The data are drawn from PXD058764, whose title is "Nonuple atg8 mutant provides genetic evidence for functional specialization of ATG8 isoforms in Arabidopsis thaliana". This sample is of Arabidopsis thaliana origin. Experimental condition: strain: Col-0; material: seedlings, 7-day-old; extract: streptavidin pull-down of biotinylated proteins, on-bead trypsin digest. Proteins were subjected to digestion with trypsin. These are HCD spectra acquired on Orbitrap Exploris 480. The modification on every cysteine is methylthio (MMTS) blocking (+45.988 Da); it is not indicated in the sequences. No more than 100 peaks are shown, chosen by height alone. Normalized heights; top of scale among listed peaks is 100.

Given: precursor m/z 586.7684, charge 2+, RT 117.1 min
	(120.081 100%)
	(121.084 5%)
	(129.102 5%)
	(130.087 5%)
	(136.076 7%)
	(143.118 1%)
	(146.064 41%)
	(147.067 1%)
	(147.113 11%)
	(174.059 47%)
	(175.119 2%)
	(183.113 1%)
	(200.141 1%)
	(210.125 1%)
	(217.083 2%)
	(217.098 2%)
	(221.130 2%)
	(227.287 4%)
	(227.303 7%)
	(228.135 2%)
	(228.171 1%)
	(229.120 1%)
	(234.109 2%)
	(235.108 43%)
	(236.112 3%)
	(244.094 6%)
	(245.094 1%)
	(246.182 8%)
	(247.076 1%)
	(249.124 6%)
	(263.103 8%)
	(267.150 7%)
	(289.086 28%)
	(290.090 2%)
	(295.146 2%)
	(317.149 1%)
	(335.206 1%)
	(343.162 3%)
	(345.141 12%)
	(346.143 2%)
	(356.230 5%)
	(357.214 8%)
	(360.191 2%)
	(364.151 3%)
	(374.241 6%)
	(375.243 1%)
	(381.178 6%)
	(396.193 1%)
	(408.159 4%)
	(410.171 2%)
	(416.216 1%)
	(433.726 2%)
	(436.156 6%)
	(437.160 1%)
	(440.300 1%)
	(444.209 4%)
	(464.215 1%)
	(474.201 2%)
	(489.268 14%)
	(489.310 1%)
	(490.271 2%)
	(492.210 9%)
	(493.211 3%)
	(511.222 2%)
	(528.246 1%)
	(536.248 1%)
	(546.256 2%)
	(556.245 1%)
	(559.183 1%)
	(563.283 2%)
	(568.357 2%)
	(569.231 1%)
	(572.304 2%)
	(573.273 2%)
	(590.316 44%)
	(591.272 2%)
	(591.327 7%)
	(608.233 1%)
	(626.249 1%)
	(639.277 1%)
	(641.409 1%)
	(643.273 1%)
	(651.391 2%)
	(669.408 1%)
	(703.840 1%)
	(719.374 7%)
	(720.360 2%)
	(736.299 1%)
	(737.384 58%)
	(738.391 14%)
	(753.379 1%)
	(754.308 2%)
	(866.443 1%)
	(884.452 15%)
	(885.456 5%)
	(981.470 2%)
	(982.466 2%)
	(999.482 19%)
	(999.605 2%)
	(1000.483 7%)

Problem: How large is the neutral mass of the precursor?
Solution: Result 1171.522 Da; calc: (m/z − 1.00728) × 2.

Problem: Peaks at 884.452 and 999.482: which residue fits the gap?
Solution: Observed 115.030, residue mass 115.027, matched to aspartate (D).

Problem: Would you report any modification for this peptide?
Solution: Yes. What should be reported: acetylation on the N-terminus.

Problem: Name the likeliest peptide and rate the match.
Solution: [+42.0106]-MDFFTDQVK [99%]

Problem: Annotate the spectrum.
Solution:
mz,ion
120.081,imm F
121.084,imm F M+1
129.102,y1-H2O
130.087,y1-NH3
146.064,a1
147.067,a1 M+1
147.113,y1
174.059,b1
200.141,int. QV-CO
217.083,int. TD
221.130,int. FT-CO
228.135,int. QV
228.171,y2-H2O
235.108,int. DF-CO
236.112,int. DF-CO M+1
244.094,int. DQ
246.182,y2
249.124,int. FT
263.103,int. DF
267.150,int. FF-CO
289.086,b2
290.090,b2 M+1
295.146,int. FF
343.162,int. DQV
345.141,int. TDQ
346.143,int. FTD-H2O
356.230,y3-H2O
357.214,y3-NH3
360.191,y6-H2O 2+
364.151,int. FTD
374.241,y3
375.243,y3 M+1
396.193,int. FFT
408.159,a3
410.171,int. DFF
433.726,y7-H2O 2+
436.156,b3
437.160,b3 M+1
444.209,int. TDQV
489.268,y4
490.271,y4 M+1
492.210,int. FTDQ
493.211,int. FTDQ M+1
511.222,int. DFFT
572.304,y5-H2O
590.316,y5
719.374,y6-H2O
720.360,y6-NH3
737.384,y6
738.391,y6 M+1
866.443,y7-H2O
884.452,y7
885.456,y7 M+1
981.470,y8-H2O
982.466,y8-H2O M+1
999.482,y8
1000.483,y8 M+1